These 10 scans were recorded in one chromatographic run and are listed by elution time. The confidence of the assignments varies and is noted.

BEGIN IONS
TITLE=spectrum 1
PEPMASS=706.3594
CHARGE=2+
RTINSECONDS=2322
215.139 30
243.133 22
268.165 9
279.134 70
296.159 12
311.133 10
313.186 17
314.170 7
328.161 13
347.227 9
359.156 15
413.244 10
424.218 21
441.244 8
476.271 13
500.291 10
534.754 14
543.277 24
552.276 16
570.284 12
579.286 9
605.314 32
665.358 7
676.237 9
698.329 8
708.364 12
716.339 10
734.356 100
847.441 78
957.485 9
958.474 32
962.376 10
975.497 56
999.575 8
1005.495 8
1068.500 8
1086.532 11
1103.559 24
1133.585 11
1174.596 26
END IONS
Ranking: {"KDDPTSFTLKPY": "tentative"}
Annotation:
279.134  y2
359.156  b3
1133.585  b10
1005.495  b9

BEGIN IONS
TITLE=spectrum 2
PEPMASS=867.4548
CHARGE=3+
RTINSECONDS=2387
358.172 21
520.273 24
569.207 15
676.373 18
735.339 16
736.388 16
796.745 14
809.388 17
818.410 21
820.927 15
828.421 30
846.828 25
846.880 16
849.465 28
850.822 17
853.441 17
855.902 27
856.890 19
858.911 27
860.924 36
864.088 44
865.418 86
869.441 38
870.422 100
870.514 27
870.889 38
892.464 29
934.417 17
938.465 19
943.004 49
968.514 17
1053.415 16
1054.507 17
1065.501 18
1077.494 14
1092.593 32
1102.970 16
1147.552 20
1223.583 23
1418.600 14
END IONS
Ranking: {"SPTMSLVTKPSGQRPLEN[Deamidated]GFVTPR": "fairly confident"}
Calculated monoisotopic mass: 2599.3428 Da | Cleavages seen: 6 of 23 | Order not shown by the fragments: S1-M4, S5-V7, P10-S11, G12-N18, G19-R24
Annotation:
943.004  y17^2
1092.593  y20^2
828.421  y15^2
892.464  y16^2
676.373  y6
736.388  y13^2

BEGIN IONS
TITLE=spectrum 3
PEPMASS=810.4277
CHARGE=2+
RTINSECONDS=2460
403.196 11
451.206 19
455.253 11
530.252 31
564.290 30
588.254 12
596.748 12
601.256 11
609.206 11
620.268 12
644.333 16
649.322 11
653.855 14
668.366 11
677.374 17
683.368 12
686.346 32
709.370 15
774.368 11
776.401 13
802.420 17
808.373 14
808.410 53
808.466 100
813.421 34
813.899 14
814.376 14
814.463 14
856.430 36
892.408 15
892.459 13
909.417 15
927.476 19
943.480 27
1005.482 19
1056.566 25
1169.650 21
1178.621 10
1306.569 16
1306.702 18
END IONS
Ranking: {"NAQHLLSGLGVSSLSH": "fairly confident"}
Calculated monoisotopic mass: 1618.8427 Da | Cleavages seen: 6 of 15 | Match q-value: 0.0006 | Order not shown by the fragments: N1-Q3, S7-L9, G10-V11, S12-H16
Annotation:
686.346  y7
530.252  y5
564.290  b5
943.480  y10
1056.566  y11
1169.650  y12
451.206  b4
1306.702  y13
677.374  b6
709.370  y14-NH3^2
653.855  y13^2

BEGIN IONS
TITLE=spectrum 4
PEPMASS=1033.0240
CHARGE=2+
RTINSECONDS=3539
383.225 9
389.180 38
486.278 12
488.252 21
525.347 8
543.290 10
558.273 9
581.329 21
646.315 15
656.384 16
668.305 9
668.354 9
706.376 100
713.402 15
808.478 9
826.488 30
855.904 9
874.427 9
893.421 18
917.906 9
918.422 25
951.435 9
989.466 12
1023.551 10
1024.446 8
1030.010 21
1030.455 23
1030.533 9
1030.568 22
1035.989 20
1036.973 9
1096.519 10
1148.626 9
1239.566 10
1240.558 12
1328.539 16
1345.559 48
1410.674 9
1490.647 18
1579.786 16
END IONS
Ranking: {"IGAIMGLGISYAGSQN[Deamidated]DQIR": "leaning", "IGAIMGLGISYAGSQNDQ[Deamidated]IR": "doubtful"}
Localization is not certain.
Protein's organism: Arabidopsis thaliana
Annotation for the leading candidate:
826.488  b9
918.422  y8
656.384  b7
1579.786  y15
646.315  y5
713.402  b8
989.466  y9
486.278  b5
1239.566  y11
543.290  b6
668.305  y12-NH3^2
855.904  y16^2
808.478  b9-H2O

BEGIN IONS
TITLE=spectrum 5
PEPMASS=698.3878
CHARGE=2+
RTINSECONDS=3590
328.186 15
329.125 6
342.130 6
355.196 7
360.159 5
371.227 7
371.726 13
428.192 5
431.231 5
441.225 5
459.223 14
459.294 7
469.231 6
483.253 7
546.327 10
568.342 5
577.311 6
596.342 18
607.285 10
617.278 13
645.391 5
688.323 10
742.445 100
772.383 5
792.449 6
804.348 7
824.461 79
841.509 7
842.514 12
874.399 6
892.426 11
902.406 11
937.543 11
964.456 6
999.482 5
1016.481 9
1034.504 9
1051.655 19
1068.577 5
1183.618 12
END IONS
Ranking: {"VIDMIPNPLLDR": "leaning"}
Annotation:
824.461  y7
596.342  y5-NH3
328.186  b3
459.223  b4
1183.618  y10
937.543  y8
355.196  y6-H2O^2
431.231  a4
1068.577  y9
360.159  int IDM
441.225  b4-H2O

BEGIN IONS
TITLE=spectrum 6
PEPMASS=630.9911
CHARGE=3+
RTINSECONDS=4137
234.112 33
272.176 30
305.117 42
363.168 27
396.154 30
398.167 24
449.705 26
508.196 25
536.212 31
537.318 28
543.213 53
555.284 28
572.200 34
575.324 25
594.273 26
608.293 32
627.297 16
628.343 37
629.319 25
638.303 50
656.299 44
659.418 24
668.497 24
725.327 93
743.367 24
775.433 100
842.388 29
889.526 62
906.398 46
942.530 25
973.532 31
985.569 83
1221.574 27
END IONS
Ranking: {"[Acetyl]-HSEFISYPISLWIEK": "tentative"}
Annotation:
775.433  y6
725.327  b6-H2O
985.569  y8
543.213  b4
638.303  b5-H2O
906.398  b7
656.299  b5
396.154  b3
363.168  b6-H2O^2
575.324  y4

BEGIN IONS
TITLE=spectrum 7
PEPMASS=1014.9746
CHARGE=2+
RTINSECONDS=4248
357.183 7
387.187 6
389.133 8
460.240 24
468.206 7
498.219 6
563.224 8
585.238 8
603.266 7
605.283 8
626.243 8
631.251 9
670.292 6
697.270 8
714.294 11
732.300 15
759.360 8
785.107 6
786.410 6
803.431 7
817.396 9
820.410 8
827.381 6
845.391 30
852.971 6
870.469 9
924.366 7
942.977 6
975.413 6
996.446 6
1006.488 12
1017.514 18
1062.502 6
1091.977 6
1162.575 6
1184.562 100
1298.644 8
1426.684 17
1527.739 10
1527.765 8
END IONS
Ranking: {"SEGDITELPGFEFFPDTK": "fairly confident"}
Calculated monoisotopic mass: 2027.9364 Da | Cleavages seen: 6 of 17 | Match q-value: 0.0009 | Order not shown by the fragments: S1-D4, P9-F14, P15-K18
Annotation:
1184.562  y10
845.391  b8
460.240  y4
1426.684  y12
732.300  b7
714.294  b7-H2O
1527.739  y13
817.396  a8
389.133  b4
603.266  b6
827.381  b8-H2O
387.187  int GDIT

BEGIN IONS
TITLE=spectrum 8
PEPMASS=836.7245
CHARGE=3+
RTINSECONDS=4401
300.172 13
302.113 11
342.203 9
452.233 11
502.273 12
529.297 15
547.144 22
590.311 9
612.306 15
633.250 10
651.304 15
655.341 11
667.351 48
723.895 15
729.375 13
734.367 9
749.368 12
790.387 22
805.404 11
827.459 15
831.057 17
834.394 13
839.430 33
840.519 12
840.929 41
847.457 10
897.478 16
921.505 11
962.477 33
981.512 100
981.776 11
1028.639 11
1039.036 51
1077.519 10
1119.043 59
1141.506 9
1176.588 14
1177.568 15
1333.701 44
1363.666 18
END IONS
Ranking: {"[Acetyl]-NDC[Carbamidomethyl]DPALALLGDYIDKEDSSVR": "doubtful"}
Annotation:
981.512  y18^2
1119.043  y20^2
1039.036  y19^2
840.929  y15^2
547.144  b4
831.057  precursor-NH3^3
897.478  y16^2
805.404  y14^2

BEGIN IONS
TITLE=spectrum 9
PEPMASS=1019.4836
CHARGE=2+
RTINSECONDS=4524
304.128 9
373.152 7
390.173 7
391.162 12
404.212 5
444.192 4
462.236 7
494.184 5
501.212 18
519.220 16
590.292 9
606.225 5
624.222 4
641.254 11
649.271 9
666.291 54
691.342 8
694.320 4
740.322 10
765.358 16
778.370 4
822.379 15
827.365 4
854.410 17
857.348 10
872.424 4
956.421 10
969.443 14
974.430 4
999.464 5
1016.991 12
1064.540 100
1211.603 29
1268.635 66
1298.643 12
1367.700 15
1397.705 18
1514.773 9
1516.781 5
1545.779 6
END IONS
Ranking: {"N[Deamidated]YSQFVSFPIYTWQEK": "fairly confident", "NYSQ[Deamidated]FVSFPIYTWQEK": "doubtful"}
Localization is not certain.
Calculated monoisotopic mass: 2036.9520 Da | Cleavages seen: 9 of 15 | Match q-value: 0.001 | Order not shown by the fragments: N1-Q4, P9-I10, Q14-K16
Annotation for the leading candidate:
1064.540  y8
1211.603  y9
1397.705  y11
854.410  y6
1298.643  y10
641.254  b5
956.421  b8-H2O
740.322  b6
590.292  y4
691.342  y5
462.236  int SQFV
404.212  y3
494.184  b4
974.430  b8
624.222  b5-NH3
827.365  b7

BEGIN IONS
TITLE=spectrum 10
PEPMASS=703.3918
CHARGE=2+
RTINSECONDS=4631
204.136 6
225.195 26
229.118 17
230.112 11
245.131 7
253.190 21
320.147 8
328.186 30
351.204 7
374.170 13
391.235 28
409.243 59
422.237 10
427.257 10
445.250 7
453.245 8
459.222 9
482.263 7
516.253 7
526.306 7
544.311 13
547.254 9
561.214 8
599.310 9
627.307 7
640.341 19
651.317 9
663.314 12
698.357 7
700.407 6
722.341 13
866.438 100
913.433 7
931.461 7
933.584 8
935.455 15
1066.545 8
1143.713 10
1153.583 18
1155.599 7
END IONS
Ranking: {"[Delta:H(2)C(2)]-LLSSIPEFAAFGK": "fairly confident"}
Calculated monoisotopic mass: 1404.7653 Da | Cleavages seen: 8 of 12 | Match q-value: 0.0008 | Protein's organism: Arabidopsis thaliana | Order not shown by the fragments: L1-L2, P6-E7, F8-A9, G12-K13
Annotation:
866.438  y8
409.243  b4-H2O
225.195  a2
253.190  b2
640.341  y6
1153.583  y11
374.170  int PEF
663.314  int PEFAAF
422.237  y4
427.257  b4
1066.545  y10
351.204  y3
204.136  y2

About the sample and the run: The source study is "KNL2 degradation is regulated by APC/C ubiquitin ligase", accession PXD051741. The sample comes from Arabidopsis thaliana. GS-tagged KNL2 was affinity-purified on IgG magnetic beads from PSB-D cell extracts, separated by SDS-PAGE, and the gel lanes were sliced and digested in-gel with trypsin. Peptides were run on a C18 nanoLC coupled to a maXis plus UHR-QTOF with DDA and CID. Sample details: extract: IgG bead affinity purification, in-gel tryptic digest. Proteolytic enzyme: trypsin. The instrument was maXis.